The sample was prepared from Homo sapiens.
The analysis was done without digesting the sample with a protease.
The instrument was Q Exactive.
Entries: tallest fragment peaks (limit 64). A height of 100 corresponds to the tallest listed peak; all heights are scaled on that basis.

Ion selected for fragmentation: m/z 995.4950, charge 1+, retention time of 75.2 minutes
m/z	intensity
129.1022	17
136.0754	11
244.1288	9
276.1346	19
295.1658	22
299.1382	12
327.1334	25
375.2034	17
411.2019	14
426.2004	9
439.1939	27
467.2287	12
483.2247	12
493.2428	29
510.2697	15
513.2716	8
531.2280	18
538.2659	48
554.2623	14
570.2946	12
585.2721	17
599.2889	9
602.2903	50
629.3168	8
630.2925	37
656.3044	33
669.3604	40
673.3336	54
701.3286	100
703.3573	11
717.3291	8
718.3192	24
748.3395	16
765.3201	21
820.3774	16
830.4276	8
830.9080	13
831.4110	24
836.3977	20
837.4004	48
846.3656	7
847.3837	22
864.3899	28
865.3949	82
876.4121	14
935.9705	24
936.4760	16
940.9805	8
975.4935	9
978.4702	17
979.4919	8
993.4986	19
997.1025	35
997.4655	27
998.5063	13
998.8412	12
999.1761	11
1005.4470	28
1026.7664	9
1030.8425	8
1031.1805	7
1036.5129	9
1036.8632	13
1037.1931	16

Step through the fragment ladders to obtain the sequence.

The precursor's neutral mass is 994.488 Da, given m/z 995.4950 and charge 1+.

From a start of water plus a proton (19.018), the y ions read from the C-terminal end:
y2 295.1658: +276.1480 = possibly L/I + Y (order not shown)
y4 513.2716: +218.1058 = possibly A + F (order not shown)
y5 570.2946: +57.0230 = G
y6 669.3604: +99.0658 = V
Delta (MH+ - last y): 326.13 = perhaps Y + Y

b series | from N-terminus | start H+ (1.007):
b2 327.1334: +326.1261 = perhaps Y + Y
b3 426.2004: +99.0670 = V
b4 483.2247: +57.0243 = G
b5 630.2925: +147.0678 = F
b6 701.3286: +71.0361 = A
b7 864.3899: +163.0613 = Y
Interval from the last b ion to the full peptide (MH+ less H2O): 113.09 = L/I

So far the sequence reads [326.1261]VGFAYL, with masses in place of the unread parts. Read L as L or I.

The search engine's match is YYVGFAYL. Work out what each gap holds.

326.1261 = YY (calculated 326.127)
Calculated mass 994.480 Da; observed 994.488 Da.

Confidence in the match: confident
Peak annotations:
immonium Y: 136.0754
GFA internal: 276.1346
y2: 295.1658
a2: 299.1382
b2: 327.1334
VGFA internal: 375.2034
b3: 426.2004
YVGF internal: 467.2287
b4: 483.2247
y4: 513.2716
y5: 570.2946
b5: 630.2925
y6: 669.3604
a6: 673.3336
b6: 701.3286
a7: 836.3977
b7: 864.3899
prec-17: 978.4702